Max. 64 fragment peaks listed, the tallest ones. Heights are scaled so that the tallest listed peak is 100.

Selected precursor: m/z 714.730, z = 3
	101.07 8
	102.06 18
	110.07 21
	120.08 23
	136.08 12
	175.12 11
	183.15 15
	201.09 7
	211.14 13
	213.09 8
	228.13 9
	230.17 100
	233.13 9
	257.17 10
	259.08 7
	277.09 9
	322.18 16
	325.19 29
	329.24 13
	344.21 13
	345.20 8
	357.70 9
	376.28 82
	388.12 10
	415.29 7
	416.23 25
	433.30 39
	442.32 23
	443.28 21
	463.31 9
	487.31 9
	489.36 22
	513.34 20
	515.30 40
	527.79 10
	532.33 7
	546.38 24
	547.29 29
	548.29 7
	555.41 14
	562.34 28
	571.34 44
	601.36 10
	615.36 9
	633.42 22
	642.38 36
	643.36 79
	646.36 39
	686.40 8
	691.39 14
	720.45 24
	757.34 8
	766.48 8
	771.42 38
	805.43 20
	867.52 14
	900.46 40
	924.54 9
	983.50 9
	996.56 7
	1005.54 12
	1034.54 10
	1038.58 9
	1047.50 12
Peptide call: (tmt)-DAVQAPLNVSLNEEGK(tmt)
ID confidence: strong
Alternative assignments: none in contention
Modified residues: a TMT 6/10/11-plex tag on the N-terminus and a TMT 6/10/11-plex tag on K16
Chemical formula: C87[13C]8H158N22[15N]2O31
Source protein: Nucleoprotein TPR (Tpr, F6ZDS4)
Location: 1250-1265
Taxon: Mus musculus
Observed mass: 2141.168 Da
Fragment ions:
	101.07 8 imm Q
	102.06 18 imm E
	110.07 21 n/a
	120.08 23 n/a
	136.08 12 n/a
	175.12 11 n/a
	183.15 15 n/a
	201.09 7 n/a
	211.14 13 n/a
	213.09 8 n/a
	228.13 9 n/a
	230.17 100 tag ion
	233.13 9 n/a
	257.17 10 n/a
	259.08 7 n/a
	277.09 9 n/a
	322.18 16 n/a
	325.19 29 internal PLN
	329.24 13 n/a
	344.21 13 n/a
	345.20 8 b1
	357.70 9 n/a
	376.28 82 y1
	388.12 10 n/a
	415.29 7 y2-18
	416.23 25 b2
	433.30 39 y2
	442.32 23 n/a
	443.28 21 n/a
	463.31 9 n/a
	487.31 9 a3
	489.36 22 n/a
	513.34 20 n/a
	515.30 40 b3
	527.79 10 n/a
	532.33 7 n/a
	546.38 24 n/a
	547.29 29 n/a
	548.29 7 n/a
	555.41 14 n/a
	562.34 28 y3
	571.34 44 n/a
	601.36 10 n/a
	615.36 9 a4
	633.42 22 n/a
	642.38 36 n/a
	643.36 79 b4
	646.36 39 n/a
	686.40 8 n/a
	691.39 14 y4
	720.45 24 n/a
	757.34 8 n/a
	766.48 8 n/a
	771.42 38 n/a
	805.43 20 y5
	867.52 14 n/a
	900.46 40 n/a
	924.54 9 b7
	983.50 9 n/a
	996.56 7 n/a
	1005.54 12 y7
	1034.54 10 n/a
	1038.58 9 b8
	1047.50 12 n/a
Probably mixed in: (tmt)-NVQAEEM(ox)VEFSSGLK(tmt), 3+, precursor 714.71. Ions: 443.28 (b2) | 489.36 (y2) | 546.38 (y3) | 571.34 (b3) | 633.42 (y4) | 642.38 (b4) | 720.45 (y5) | 771.42 (b5) | 867.52 (y6) | 900.46 (b6) | 996.56 (y7) | 1047.50 (b7)

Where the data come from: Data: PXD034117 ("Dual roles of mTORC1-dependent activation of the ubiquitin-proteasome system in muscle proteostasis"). The analysed material came from Mus musculus. Digestion protease: trypsin. Acquisition instrument: Q Exactive HF.